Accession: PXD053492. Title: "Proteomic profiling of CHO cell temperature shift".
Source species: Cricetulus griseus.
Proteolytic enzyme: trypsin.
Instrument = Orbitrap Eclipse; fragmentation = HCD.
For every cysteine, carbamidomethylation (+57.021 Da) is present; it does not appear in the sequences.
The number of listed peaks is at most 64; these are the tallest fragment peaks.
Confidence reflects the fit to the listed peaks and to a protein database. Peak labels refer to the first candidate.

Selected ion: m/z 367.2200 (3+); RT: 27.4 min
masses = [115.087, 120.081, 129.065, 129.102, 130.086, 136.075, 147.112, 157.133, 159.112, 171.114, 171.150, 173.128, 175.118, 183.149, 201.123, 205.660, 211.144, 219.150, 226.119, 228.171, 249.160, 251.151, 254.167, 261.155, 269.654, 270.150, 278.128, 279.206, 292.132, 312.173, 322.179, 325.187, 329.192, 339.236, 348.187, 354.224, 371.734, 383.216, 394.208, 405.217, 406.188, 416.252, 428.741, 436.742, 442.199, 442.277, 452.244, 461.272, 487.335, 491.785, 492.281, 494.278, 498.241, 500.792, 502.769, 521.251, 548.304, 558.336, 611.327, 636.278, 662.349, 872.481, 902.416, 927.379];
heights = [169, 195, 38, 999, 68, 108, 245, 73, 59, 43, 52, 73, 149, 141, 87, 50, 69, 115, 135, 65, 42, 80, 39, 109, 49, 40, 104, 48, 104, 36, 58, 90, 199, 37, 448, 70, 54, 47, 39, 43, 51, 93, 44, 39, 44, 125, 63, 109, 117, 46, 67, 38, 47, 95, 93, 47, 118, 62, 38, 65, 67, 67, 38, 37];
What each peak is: 147.11: y1 | 261.16: y2 | 348.19: y3 | 461.27: y4 | 548.30: y5 | 662.35: y6 | 872.48: y8 | 436.74: y8 2+ | 500.79: y9 2+ | 228.17: b2 | 129.10: y1-H2O | 130.09: y1-NH3 | 491.79: y9-H2O 2+ | 492.28: y9-NH3 2+ | 211.14: b2-NH3 | 325.19: internal-PLN | 339.24: internal-KPL
Peptide: VKPLNSLSNK
Confidence: 0.99
Elemental formula: C48H86N14O15
Calculated mass: 1098.6397 Da
Backbone bonds with an ion: 8 of 9
Residues the ladder does not order: P3-L4